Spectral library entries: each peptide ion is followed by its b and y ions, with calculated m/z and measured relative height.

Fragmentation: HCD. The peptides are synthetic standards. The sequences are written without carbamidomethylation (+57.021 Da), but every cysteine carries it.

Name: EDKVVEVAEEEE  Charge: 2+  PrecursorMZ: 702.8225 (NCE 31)
peak 148.060 100 <y1>
peak 245.077 6 <b2>
peak 277.103 39 <y2>
peak 373.172 16 <b3>
peak 400.213 4 <b7++>
peak 406.146 20 <y3>
peak 435.732 8 <b8++>
peak 472.240 37 <b4>
peak 500.253 8 <b9++>
peak 535.188 10 <y4>
peak 564.775 4 <b10++>
peak 571.309 35 <b5>
peak 606.225 16 <y5>
peak 700.351 25 <b6>
peak 705.294 6 <y6>
peak 799.420 29 <b7>
peak 834.336 2 <y7>
peak 870.457 20 <b8>
peak 999.499 20 <b9>
peak 1128.542 18 <b10>
peak 1257.584 6 <b11>

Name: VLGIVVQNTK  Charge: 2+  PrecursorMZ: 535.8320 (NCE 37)
peak 147.113 6 <y1>
peak 213.160 63 <b2>
peak 248.160 9 <y2>
peak 270.181 100 <b3>
peak 362.203 37 <y3>
peak 383.265 6 <b4>
peak 482.334 1 <b5>
peak 490.262 26 <y4>
peak 589.330 35 <y5>
peak 688.399 35 <y6>
peak 801.483 4 <y7>
peak 858.504 34 <y8>
peak 971.588 4 <y9>

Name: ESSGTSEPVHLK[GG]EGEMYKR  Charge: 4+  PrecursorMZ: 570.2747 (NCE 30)
peak 175.119 6 <y1>
peak 217.082 17 <b2>
peak 299.163 3 <y4++>
peak 303.214 3 <y2>
peak 392.195 8 <y6++>
peak 466.277 6 <y3>
peak 468.907 7 <y10+++>
peak 534.280 48 <y12+++>
peak 561.260 23 <b15+++>
peak 577.294 4 <y13+++>
peak 577.785 7 <y8++>
peak 597.318 7 <y4>
peak 606.305 24 <y14+++>
peak 634.327 18 <y9++>
peak 639.988 14 <y15+++>
peak 658.995 7 <y16+++>
peak 702.856 30 <y10++>
peak 726.360 3 <y5>
peak 752.390 9 <y11++>
peak 783.382 9 <y6>
peak 800.917 100 <y12++>
peak 865.438 14 <y13++>
peak 908.954 31 <y14++>
peak 912.424 6 <y7>
peak 959.478 6 <y15++>
peak 987.989 6 <y16++>
peak 1154.562 3 <y8>

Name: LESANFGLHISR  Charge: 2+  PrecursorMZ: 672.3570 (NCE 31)
peak 175.119 19 <y1>
peak 243.134 51 <b2>
peak 262.151 33 <y2>
peak 330.166 18 <b3>
peak 341.703 3 <y6++>
peak 375.235 23 <y3>
peak 401.203 3 <b4>
peak 415.238 10 <y7++>
peak 472.259 12 <y8++>
peak 507.778 10 <y9++>
peak 512.294 50 <y4>
peak 515.246 7 <b5>
peak 551.294 34 <y10++>
peak 615.815 14 <y11++>
peak 625.378 17 <y5>
peak 662.314 3 <b6>
peak 682.399 100 <y6>
peak 719.336 1 <b7>
peak 829.468 54 <y7>
peak 832.420 2 <b8>
peak 943.511 79 <y8>
peak 969.479 8 <b9>
peak 1014.548 26 <y9>
peak 1082.563 5 <b10>
peak 1101.580 77 <y10>
peak 1169.595 1 <b11>
peak 1230.623 11 <y11>

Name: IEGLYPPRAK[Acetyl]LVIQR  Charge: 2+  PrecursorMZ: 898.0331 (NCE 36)
peak 175.119 60 <y1>
peak 243.134 32 <b2>
peak 300.155 97 <b3>
peak 303.178 4 <y2>
peak 413.239 19 <b4>
peak 416.262 3 <y3>
peak 515.330 3 <y4>
peak 561.859 3 <y9++>
peak 576.303 4 <b5>
peak 610.385 47 <y10++>
peak 691.917 11 <y11++>
peak 776.970 100 <y13++>
peak 798.520 3 <y6>
peak 841.491 4 <y14++>
peak 869.557 17 <y7>
peak 926.509 4 <b8>
peak 1167.652 6 <b10>
peak 1219.763 4 <y10>
peak 1280.736 9 <b11>
peak 1379.805 15 <b12>
peak 1492.889 13 <b13>
peak 1620.947 16 <b14>

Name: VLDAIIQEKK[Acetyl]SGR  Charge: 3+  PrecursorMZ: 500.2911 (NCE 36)
peak 175.119 12 <y1>
peak 213.160 17 <b2>
peak 232.140 4 <y2>
peak 319.172 16 <y3>
peak 328.187 4 <b3>
peak 437.741 12 <y7++>
peak 489.278 27 <y4>
peak 494.283 48 <y8++>
peak 550.825 14 <y9++>
peak 586.343 15 <y10++>
peak 617.373 35 <y5>
peak 643.857 39 <y11++>
peak 700.399 13 <y12++>
peak 746.416 56 <y6>
peak 874.474 100 <y7>
peak 987.558 76 <y8>
peak 1100.642 12 <y9>

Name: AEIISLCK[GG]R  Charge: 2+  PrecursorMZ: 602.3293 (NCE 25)
peak 175.119 3 <y1>
peak 201.087 26 <b2>
peak 314.171 48 <b3>
peak 389.205 3 <y5++>
peak 417.257 4 <y2>
peak 427.255 12 <b4>
peak 445.747 14 <y6++>
peak 502.289 27 <y7++>
peak 514.287 5 <b5>
peak 566.811 3 <y8++>
peak 577.287 22 <y3>
peak 627.371 1 <b6>
peak 690.372 20 <y4>
peak 777.404 100 <y5>
peak 890.488 49 <y6>
peak 1003.572 14 <y7>
peak 1029.540 2 <b8>

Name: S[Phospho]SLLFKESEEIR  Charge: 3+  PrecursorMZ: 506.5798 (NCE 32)
peak 175.119 25 <y1>
peak 255.038 7 <b2>
peak 288.203 39 <y2>
peak 368.122 3 <b3>
peak 417.246 25 <y3>
peak 445.733 54 <y7++>
peak 519.267 77 <y8++>
peak 546.288 21 <y4>
peak 575.809 72 <y9++>
peak 632.351 8 <y10++>
peak 633.320 80 <y5>
peak 762.363 100 <y6>
peak 890.458 50 <y7>
peak 1037.526 25 <y8>

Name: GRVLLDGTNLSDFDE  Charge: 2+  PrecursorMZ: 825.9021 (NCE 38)
peak 148.060 25 <y1>
peak 214.130 15 <b2>
peak 263.087 39 <y2>
peak 313.198 8 <b3>
peak 406.735 2 <b8++>
peak 410.156 7 <y3>
peak 426.282 27 <b4>
peak 463.756 2 <b9++>
peak 520.298 7 <b10++>
peak 539.366 28 <b5>
peak 654.393 100 <b6>
peak 711.415 14 <b7>
peak 812.462 14 <b8>
peak 926.505 62 <b9>
peak 1039.589 8 <b10>
peak 1126.621 6 <b11>
peak 1241.648 49 <b12>
peak 1503.744 2 <b14>

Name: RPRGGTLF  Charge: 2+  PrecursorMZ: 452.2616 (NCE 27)
peak 166.086 100 <y1>
peak 234.146 4 <b4++>
peak 254.161 22 <b2>
peak 279.170 21 <y2>
peak 313.180 21 <b6++>
peak 369.722 86 <b7++>
peak 410.262 8 <b3>
peak 650.362 23 <y6>
peak 738.437 5 <b7>
peak 747.415 69 <y7>

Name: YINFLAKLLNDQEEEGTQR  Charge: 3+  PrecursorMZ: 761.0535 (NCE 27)
peak 175.119 10 <y1>
peak 277.155 95 <b2>
peak 303.178 10 <y2>
peak 404.225 9 <y3>
peak 461.247 37 <y4>
peak 488.720 4 <y8++>
peak 590.289 36 <y5>
peak 603.255 5 <y10++>
peak 659.797 6 <y11++>
peak 716.339 8 <y12++>
peak 719.332 50 <y6>
peak 848.374 39 <y7>
peak 850.482 7 <b7>
peak 945.981 7 <y16++>
peak 963.566 11 <b8>
peak 976.433 28 <y8>
peak 1003.003 100 <y17++>
peak 1059.545 8 <y18++>
peak 1076.650 5 <b9>
peak 1091.460 28 <y9>
peak 1205.503 45 <y10>
peak 1318.587 34 <y11>
peak 1431.671 27 <y12>

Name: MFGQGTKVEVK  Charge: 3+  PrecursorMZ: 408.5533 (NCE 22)
peak 147.113 4 <y1>
peak 246.181 11 <y2>
peak 279.116 4 <b2>
peak 380.732 1 <y7++>
peak 444.761 2 <y8++>
peak 473.272 54 <y9++>
peak 546.806 100 <y10++>
peak 760.456 4 <y7>